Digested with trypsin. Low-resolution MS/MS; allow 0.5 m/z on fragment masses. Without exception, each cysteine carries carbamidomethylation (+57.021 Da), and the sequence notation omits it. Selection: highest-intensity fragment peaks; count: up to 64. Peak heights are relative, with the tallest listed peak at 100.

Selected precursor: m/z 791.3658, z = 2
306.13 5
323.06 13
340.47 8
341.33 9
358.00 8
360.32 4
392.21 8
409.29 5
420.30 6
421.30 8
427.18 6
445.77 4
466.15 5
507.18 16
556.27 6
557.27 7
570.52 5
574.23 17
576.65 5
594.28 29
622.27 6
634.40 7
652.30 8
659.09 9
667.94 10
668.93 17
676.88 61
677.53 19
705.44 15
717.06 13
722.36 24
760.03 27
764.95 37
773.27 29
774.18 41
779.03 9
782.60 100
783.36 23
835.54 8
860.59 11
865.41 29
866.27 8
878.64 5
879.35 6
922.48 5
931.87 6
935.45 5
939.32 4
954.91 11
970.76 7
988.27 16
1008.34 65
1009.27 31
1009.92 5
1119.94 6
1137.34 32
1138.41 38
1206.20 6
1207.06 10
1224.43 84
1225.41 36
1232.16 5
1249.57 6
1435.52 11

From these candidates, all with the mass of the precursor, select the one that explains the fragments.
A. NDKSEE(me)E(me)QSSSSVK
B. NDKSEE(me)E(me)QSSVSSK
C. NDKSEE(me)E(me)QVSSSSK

Option A: NDKSEE(me)E(me)QSSSSVK. Matching b and y ions: 17 for A, 15 for B and 13 for C.

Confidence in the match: fairly high, 90%
Annotation:
420.30: y4
507.18: y5
594.28: y6
722.36: y7
865.41: y8
1008.34: y9
1137.34: y10
1224.43: y11
676.88: y12++
358.00: b3
574.23: b5
717.06: b6
988.27: b8
1249.57: b11
668.93: b12++
1435.52: b13
667.94: y12-H2O++
427.18: b4-H2O
556.27: b5-H2O
557.27: b5-NH3
782.60: p-H2O++
866.27: y8 M+1
1009.27: y9 M+1
1225.41: y11 M+1